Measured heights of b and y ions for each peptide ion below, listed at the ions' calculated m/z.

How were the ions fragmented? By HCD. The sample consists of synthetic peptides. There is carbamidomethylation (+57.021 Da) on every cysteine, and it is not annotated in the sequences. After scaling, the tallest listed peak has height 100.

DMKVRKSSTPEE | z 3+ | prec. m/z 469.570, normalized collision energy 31
148.060 100 y1+
247.075 5 b2+
277.103 3 y2+
374.156 9 y3+
466.753 4 b8++
474.238 5 b4+
517.277 67 b9++
565.803 17 b10++
580.817 10 y10++
630.324 75 b11++
1033.546 5 b9+

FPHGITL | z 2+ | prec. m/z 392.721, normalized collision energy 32
132.102 100 y1+
233.150 45 y2+
245.128 8 b2+
382.187 17 b3+
439.209 44 b4+
552.293 33 b5+
637.367 7 y6+
653.341 20 b6+

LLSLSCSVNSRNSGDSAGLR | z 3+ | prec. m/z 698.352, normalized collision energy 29
175.119 2 y1+
227.175 15 b2+
314.207 7 b3+
503.294 5 y5+
560.279 2 y11++
617.300 7 y12++
666.834 5 y13++
675.342 1 y7+
710.350 10 y14++
790.366 20 y15++
833.882 50 y16++
876.417 1 y9+
890.424 18 y17++
933.940 100 y18++
990.482 8 y19++

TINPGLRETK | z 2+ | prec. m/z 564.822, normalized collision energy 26
147.113 6 y1+
215.139 38 b2+
248.160 15 y2+
329.182 25 b3+
352.208 1 y6++
400.735 19 y7++
457.756 100 y8++
514.298 6 y9++
533.304 3 y4+
703.410 5 y6+
800.462 83 y7+
881.484 14 b8+
914.505 59 y8+
982.532 5 b9+

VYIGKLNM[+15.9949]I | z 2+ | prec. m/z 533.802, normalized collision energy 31
132.102 13 y1+
263.139 66 b2+
279.137 7 y2+
393.180 10 y3+
506.264 8 y4+
634.359 10 y5+
691.381 71 y6+
788.466 5 b7+
804.465 100 y7+
935.502 3 b8+
967.528 17 y8+